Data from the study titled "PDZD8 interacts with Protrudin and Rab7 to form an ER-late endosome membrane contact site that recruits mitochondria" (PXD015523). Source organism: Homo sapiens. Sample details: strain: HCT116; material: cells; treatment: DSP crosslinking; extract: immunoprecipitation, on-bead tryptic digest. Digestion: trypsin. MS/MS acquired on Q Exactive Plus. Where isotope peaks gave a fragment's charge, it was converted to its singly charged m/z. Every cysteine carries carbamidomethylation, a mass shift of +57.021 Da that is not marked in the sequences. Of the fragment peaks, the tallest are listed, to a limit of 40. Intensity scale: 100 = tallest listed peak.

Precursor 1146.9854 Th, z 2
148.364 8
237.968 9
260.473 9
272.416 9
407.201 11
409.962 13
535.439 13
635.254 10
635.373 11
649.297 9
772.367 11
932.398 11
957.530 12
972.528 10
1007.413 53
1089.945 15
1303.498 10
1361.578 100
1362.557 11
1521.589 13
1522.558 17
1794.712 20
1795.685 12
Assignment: NPSTVCLCPEQPTCSNADSR, probable
Monoisotopic mass: 2291.9569 Da
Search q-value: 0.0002
Species: Homo sapiens
Stretches of unproven order: P2-V5, C6-L7, P9-Q11, P12-C14, S15-R20
Matched peaks: 1361.58 is y12 | 1007.41 is y9 | 1794.71 is y15 | 1089.95 is y19 2+ | 1521.59 is y13 | 772.37 is b7 | 932.40 is b8 | 649.30 is y6